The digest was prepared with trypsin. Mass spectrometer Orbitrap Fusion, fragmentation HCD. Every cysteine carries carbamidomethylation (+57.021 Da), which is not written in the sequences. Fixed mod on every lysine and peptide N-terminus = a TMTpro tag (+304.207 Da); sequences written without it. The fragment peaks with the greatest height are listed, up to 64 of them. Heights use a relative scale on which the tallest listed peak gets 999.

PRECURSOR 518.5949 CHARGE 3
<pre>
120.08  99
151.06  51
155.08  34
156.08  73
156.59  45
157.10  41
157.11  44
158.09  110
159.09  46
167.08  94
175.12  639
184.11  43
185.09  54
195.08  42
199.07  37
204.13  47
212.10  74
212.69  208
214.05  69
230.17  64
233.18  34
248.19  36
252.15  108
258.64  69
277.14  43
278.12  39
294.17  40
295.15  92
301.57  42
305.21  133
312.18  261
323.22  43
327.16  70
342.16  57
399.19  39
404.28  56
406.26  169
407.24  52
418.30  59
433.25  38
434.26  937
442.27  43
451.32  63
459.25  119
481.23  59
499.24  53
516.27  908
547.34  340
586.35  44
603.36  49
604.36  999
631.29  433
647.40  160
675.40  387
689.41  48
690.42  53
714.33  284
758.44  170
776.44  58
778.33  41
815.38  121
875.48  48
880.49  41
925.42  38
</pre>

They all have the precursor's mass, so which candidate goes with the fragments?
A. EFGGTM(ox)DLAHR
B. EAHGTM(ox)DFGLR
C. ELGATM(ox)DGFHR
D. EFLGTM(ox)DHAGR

C, that is, ELGATM(ox)DGFHR. Totals of matched b and y ions: 4 for A, 2 for B, 13 for C and 2 for D.

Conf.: 0.99
Assignments: 604.36: b3; 434.26: b1; 516.27: y4; 175.12: y1; 631.29: y5; 675.40: b4; 547.34: b2; 714.33: y6-CH4SO; 312.18: y2; 758.44: b5-H2O; 406.26: a1; 647.40: a4; 305.21: tag ion; 815.38: y7-CH4SO; 459.25: y3; 158.09: y1-NH3; 120.08: imm(F); 295.15: y2-NH3; 258.64: y4^2+; 776.44: b5; 342.16: int. GFH; 499.24: y4-NH3; 156.59: y2^2+; 586.35: b3-H2O; 157.11: y1-H2O; 778.33: y6; 294.17: y2-H2O